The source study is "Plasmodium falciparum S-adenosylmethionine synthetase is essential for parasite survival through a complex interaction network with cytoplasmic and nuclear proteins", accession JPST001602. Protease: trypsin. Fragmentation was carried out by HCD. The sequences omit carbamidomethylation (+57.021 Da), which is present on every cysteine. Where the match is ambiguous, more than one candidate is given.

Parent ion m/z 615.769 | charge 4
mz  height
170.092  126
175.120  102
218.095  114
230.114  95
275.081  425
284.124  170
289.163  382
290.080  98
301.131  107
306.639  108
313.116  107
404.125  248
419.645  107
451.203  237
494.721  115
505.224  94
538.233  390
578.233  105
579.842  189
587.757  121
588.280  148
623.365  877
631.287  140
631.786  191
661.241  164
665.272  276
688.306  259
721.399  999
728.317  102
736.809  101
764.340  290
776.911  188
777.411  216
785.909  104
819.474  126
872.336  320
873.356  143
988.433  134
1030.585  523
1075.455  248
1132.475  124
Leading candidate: NMYHDPNVNNSVSSHVCTDNR (secure)
Mods: only the fixed ones
Calculated mass: 2459.0343 Da
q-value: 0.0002
Labelled peaks: 538.233 = y9^2, 289.163 = y2, 872.336 = b7, 764.340 = y6, 665.272 = y5, 688.306 = y12^2, 1075.455 = y9, 451.203 = y7^2, 631.786 = y11^2 13C, 661.241 = b5, 631.287 = y11^2, 988.433 = y8, 587.757 = y10^2, 494.721 = y8^2, 218.095 = a2, 301.131 = y7^3, 175.120 = y1, 736.809 = b13^2